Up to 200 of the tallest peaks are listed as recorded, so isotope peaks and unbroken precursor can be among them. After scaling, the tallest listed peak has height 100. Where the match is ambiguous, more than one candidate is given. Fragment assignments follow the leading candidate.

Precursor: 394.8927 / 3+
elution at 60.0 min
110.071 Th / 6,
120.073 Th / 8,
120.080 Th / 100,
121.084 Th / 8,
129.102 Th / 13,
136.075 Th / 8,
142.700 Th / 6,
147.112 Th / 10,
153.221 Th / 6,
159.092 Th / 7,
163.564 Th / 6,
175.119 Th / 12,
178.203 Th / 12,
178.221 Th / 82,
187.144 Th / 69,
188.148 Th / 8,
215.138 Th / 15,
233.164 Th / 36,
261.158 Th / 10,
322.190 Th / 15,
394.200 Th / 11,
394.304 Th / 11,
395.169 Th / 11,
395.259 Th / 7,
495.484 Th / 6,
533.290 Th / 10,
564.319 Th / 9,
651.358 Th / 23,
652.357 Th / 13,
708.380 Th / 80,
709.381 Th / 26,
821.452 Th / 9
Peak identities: 175.119 y1; 322.190 y2; 564.319 y3; 651.358 y4; 708.380 y5; 821.452 y6; 261.158 b2; 233.164 a2; 187.144 int LT-CO; 215.138 int LT; 120.080 immonium F; 121.084 immonium F M+1; 188.148 int LT-CO M+1; 652.357 y4 M+1; 709.381 y5 M+1
First choice: FLTLGSK(+114.04)FR
ID confidence: 99%
Competing matches: none
Mods: a diglycine remnant of ubiquitin on K7 | Share of listed intensity explained: 66% | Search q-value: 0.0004 | Stretches of unproven order: F1-L2

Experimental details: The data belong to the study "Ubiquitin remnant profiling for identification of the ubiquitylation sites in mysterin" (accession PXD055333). The analysed material came from Homo sapiens. The digesting enzyme was trypsin. Instrument = Orbitrap Fusion Lumos; fragmentation = HCD.